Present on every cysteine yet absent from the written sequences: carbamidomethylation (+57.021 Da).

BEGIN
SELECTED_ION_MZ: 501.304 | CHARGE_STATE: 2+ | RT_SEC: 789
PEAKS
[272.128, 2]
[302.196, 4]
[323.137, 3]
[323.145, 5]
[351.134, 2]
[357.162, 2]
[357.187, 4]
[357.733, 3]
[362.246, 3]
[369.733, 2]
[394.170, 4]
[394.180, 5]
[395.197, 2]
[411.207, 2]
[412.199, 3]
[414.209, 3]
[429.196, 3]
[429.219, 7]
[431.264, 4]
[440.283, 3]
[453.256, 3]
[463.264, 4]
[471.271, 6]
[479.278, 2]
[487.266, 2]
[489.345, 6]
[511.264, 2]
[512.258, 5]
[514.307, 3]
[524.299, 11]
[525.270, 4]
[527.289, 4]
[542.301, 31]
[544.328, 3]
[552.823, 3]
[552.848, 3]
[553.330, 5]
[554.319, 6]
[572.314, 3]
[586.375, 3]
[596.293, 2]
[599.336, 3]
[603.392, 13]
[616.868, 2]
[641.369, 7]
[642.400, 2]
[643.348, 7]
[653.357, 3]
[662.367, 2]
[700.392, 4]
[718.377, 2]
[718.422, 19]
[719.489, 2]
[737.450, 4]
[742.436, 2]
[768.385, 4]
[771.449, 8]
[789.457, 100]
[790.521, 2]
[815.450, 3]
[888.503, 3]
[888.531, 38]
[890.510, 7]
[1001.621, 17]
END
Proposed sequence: LVADNKITK (almost certain)
Molecular formula: C44H80N12O14
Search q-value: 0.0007
Residues whose order the peaks leave open: I7-K9
Peak labels:
489.35 y4
603.39 y5
302.20 y5++
718.42 y6
789.46 y7
888.53 y8
641.37 b6
700.39 y6-H2O
771.45 y7-H2O

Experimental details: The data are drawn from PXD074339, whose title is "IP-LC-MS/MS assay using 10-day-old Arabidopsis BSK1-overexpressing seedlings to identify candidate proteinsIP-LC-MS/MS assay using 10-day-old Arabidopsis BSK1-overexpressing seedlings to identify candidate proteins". The specimen is from Arabidopsis thaliana. The study seeks proteins that interact with the kinase BSK1 in Arabidopsis. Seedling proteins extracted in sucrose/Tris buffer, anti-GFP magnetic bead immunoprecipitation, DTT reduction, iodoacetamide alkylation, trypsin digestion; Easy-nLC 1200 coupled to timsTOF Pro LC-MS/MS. Conditions of this sample: material: seedlings; time: 10 days; extract: anti-GFP immunoprecipitation. Protease: trypsin. The fragmentation method was CID, and the measurements were made on timsTOF Pro.